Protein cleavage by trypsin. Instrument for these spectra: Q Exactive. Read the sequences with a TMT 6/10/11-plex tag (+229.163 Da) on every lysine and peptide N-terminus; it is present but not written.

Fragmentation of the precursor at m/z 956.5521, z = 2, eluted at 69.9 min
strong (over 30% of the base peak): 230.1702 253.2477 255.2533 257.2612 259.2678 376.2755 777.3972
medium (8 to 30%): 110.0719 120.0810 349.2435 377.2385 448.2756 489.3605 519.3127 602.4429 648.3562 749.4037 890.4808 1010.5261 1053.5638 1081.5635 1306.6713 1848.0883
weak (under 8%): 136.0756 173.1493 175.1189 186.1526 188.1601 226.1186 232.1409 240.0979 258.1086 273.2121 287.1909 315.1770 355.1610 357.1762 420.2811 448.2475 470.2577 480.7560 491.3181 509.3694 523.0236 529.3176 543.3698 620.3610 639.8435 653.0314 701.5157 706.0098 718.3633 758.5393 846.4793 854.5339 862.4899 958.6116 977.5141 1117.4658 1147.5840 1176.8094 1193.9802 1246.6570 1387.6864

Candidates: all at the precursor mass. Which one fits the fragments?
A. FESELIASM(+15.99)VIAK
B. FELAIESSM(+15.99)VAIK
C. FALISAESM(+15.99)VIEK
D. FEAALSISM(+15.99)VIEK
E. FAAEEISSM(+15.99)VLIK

Answer: E
How many b and y ions match? 2 for A, 3 for B, 3 for C, 3 for D and 11 for E.

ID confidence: high
Fragment assignments:
ion	m/z
imm(F)	120.0810
cleaved tag	230.1702
a1	349.2435
y1	376.2755
b1	377.2385
a2	420.2811
b2	448.2756
y2	489.3605
a3	491.3181
b3	519.3127
y3	602.4429
a4	620.3610
b4	648.3562
y4	701.5157
a5	749.4037
b5	777.3972
a6	862.4899
b6	890.4808
y7-CH4SO	958.6116
b7	977.5141
b9-CH4SO	1147.5840
b10-CH4SO	1246.6570